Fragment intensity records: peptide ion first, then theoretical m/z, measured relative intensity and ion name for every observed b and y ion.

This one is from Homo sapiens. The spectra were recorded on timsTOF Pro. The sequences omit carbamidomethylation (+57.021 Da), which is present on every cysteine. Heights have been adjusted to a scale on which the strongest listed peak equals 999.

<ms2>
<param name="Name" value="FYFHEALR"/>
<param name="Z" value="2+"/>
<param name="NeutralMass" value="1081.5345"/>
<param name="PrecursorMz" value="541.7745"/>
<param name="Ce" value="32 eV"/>
<mz>288.203 311.139 359.240 458.207 488.283 595.266 625.342 724.309 772.410 795.346 908.430 935.473</mz>
<RelativeIntensity>100 119 592 65 999 34 932 62 885 105 60 135</RelativeIntensity>
<assignment>"y2" "b2" "y3" "b3" "y4" "b4" "y5" "b5" "y6" "b6" "b7" "y7"</assignment>
</ms2>

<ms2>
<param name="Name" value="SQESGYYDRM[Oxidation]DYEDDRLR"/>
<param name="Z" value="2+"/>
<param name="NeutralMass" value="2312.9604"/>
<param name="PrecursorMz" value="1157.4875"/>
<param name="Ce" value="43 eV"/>
<mz>444.304 559.331 674.358 930.348 966.464</mz>
<RelativeIntensity>520 999 155 352 183</RelativeIntensity>
<assignment>"y3" "y4" "y5" "b8" "y7"</assignment>
</ms2>

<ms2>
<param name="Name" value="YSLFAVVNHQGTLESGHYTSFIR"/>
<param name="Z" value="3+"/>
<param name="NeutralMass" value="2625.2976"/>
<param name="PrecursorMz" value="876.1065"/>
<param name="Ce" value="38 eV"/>
<mz>364.187 462.240 490.751 511.255 522.303 534.267 580.298 582.292 598.788 623.351 681.361 705.854 734.365 780.429 786.414 798.394 866.924 920.952 923.473 923.945 973.479 980.495 1002.484 1023.014 1031.531 1058.532 1067.527 1132.066 1188.608 1196.569 1226.600 1309.654 1559.785 1703.839</mz>
<RelativeIntensity>400 178 562 89 252 592 266 481 81 429 570 659 178 422 89 422 451 703 170 348 370 429 281 940 81 178 466 318 474 488 999 333 326 74</RelativeIntensity>
<assignment>"b3" "y7^2" "y8^2" "b4" "y4" "y9^2" "b10^2" "b5" "y10^2" "y5" "b6" "y12^2" "y13^2" "b7" "y6" "y14^2" "y15^2" "b17^2" "y7" "y16^2" "y17^2" "y8" "b18^2" "y18^2" "b9" "y19^2" "y9" "y20^2" "y21^2" "y10" "b22^2" "y11" "b14" "b16"</assignment>
</ms2>

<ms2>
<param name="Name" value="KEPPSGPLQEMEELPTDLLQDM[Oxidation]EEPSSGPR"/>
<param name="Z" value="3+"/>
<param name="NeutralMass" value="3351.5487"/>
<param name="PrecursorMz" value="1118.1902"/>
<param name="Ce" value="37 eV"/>
<mz>258.145 416.225 503.257 539.282 600.310 681.304 693.357 726.837 729.353 783.379 831.906 894.409 939.943 996.485 1005.431 1053.027 1063.542 1079.994 1117.057 1120.458 1248.516 1312.609 1377.130 1379.133 1407.644 1451.160 1548.213 1565.752</mz>
<RelativeIntensity>245 291 799 300 745 636 518 454 481 663 463 518 863 527 490 754 281 999 481 418 218 454 100 272 263 818 218 409</RelativeIntensity>
<assignment>"b2" "y4" "y5" "b5" "y6" "y12^2" "b7" "b13^2" "y7" "b14^2" "b15^2" "y16^2" "b17^2" "b18^2" "y9" "b19^2" "b10" "y19^2" "b20^2" "y10" "y11" "b23^2" "b24^2" "y24^2" "y25^2" "y26^2" "y28^2" "b14"</assignment>
</ms2>

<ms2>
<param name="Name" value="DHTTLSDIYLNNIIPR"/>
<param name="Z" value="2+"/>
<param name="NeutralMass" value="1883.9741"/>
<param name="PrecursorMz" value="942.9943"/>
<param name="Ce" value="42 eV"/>
<mz>253.093 272.172 385.256 455.188 568.273 655.305 726.426 770.332 839.510 883.416 1002.573 1046.479 1159.563 1230.684 1317.716 1430.800 1500.733</mz>
<RelativeIntensity>999 688 661 310 945 878 324 324 338 135 688 338 149 500 729 580 297</RelativeIntensity>
<assignment>"b2" "y2" "y3" "b4" "b5" "b6" "y6" "b7" "y7" "b8" "y8" "b9" "b10" "y10" "y11" "y12" "b13"</assignment>
</ms2>

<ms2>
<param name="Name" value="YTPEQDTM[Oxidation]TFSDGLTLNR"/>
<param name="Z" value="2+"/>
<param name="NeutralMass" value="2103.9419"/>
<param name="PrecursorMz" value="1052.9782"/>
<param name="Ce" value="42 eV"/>
<mz>289.162 402.246 491.214 503.294 616.378 673.399 734.299 835.347 875.458 1022.527 1083.430 1230.498 1371.657</mz>
<RelativeIntensity>759 999 629 719 579 410 210 509 559 579 440 230 250</RelativeIntensity>
<assignment>"y2" "y3" "b4" "y4" "y5" "y6" "b6" "b7" "y8" "y9" "b9" "b10" "y12"</assignment>
</ms2>

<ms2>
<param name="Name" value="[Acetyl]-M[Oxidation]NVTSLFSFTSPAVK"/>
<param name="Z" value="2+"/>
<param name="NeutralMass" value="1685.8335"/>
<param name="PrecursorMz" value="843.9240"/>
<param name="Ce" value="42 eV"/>
<mz>190.053 246.181 304.096 403.165 414.271 501.303 504.212 591.244 602.351 704.328 749.419 836.451 851.397 938.429 983.520 1096.604 1183.636 1284.683 1497.795</mz>
<RelativeIntensity>186 279 483 999 858 330 724 212 375 45 227 501 219 160 78 252 145 256 197</RelativeIntensity>
<assignment>"b1" "y2" "b2" "b3" "y4" "y5" "b4" "b5" "y6" "b6" "y7" "y8" "b7" "b8" "y9" "y10" "y11" "y12" "y14"</assignment>
</ms2>